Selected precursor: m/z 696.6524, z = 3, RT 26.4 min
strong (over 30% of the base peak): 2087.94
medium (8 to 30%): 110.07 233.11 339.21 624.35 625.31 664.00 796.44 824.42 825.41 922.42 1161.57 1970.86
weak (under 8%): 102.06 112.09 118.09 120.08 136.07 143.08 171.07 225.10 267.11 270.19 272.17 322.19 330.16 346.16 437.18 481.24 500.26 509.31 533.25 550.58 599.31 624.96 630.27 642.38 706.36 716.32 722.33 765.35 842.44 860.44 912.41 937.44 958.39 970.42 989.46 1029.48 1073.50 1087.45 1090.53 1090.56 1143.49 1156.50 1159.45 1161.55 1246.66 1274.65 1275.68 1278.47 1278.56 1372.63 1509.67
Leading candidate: RLS[Phospho]GLDAEHEAIHSASTDV
Confidence: 0.99
Lower-ranked matches: none
Modified residues: phosphorylation on S3
Chemical formula: C83H135N26O35P
Theoretical neutral mass: 2086.9321 Da
Error: +1.6 ppm
Bonds covered: 9 of 18
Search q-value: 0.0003
Precursor neutral mass: 2086.935 Da
Residues the ladder does not order: R1-L2, G4-D6, A7-H9, E10-A11, S14-T17
Fragment assignments: 110.07 (immonium H), 233.11 (y2), 270.19 (b2), 322.19 (AIH internal), 339.21 (b3-H3PO4), 437.18 (b3), 481.24 (b9-H3PO4++), 509.31 (b5-H3PO4), 624.35 (b6-H3PO4), 630.27 (b11++), 664.00 (parent-H3PO4+++), 706.36 (b13-H3PO4++), 716.32 (y7), 722.33 (b6), 824.42 (b8-H3PO4), 1029.48 (y10), 1090.53 (b10-H3PO4), 1161.57 (b11-H3PO4), 1274.65 (b12-H3PO4), 1372.63 (b12), 1509.67 (b13), 1970.86 (b18), 2087.94 (parent)

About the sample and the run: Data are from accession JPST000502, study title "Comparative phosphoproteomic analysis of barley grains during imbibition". The digestion used trypsin. MS/MS acquired on TripleTOF 5600.